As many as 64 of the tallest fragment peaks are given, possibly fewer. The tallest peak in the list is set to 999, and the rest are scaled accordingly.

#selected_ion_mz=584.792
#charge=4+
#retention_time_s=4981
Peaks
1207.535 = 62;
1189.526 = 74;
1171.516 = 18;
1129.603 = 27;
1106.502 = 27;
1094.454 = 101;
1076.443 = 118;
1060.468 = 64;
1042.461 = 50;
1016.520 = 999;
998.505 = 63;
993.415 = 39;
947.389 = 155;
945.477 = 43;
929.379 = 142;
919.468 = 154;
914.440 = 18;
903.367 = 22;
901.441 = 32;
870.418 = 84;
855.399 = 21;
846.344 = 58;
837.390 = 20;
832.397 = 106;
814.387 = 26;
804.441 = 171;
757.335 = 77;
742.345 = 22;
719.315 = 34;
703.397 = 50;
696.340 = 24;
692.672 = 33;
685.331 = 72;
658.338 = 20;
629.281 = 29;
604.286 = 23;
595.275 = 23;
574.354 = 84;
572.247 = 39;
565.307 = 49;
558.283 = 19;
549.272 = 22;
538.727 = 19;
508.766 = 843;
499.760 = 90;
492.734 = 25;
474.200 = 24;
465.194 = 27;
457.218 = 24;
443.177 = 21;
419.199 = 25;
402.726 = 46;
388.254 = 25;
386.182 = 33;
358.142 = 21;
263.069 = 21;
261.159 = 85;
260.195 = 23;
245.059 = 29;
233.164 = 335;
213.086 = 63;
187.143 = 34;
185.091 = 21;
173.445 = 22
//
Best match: LFTFHADIC[Carboxymethyl]TLPDTEK[Carboxymethyl]QIK, medium, 75%; alternatively something else, very low, 25%
Assigned peaks: {"int(PD-CO)": 185.091, "int(PD)": 213.086, "a2": 233.164, "int(C[Carboxymethyl]T-H2O)": 245.059, "y2": 260.195, "b2": 261.159, "int(C[Carboxymethyl]T)": 263.069, "int(TFH)": 386.182, "y3": 388.254, "y6 2+": 402.726, "int(PDTE)": 443.177, "int(TFHA)": 457.218, "y8-H2O 2+": 499.760, "y8 2+": 508.766, "y9 2+": 565.307, "y4": 574.354, "b10-H2O 2+": 595.275, "b10 2+": 604.286, "int(PDTEK[Carboxymethyl])": 629.281, "y17 3+": 692.672, "y11 2+": 696.340, "y5": 703.397, "int(PDTEK[Carboxymethyl]Q)": 757.335, "y6": 804.441, "b7-H2O": 814.387, "b7": 832.397, "y14-NH3 2+": 837.390, "y15 2+": 914.440, "y7": 919.468, "b8": 945.477, "y8-H2O": 998.505, "y8": 1016.520, "b9": 1106.502, "y9": 1129.603, "b10-H2O": 1189.526, "b10": 1207.535}

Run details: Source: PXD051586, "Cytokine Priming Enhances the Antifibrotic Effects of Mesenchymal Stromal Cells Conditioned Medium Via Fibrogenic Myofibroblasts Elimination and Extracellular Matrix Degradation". Sample from Homo sapiens. The peptides come from proteins digested with trypsin. Data were collected on Orbitrap Fusion.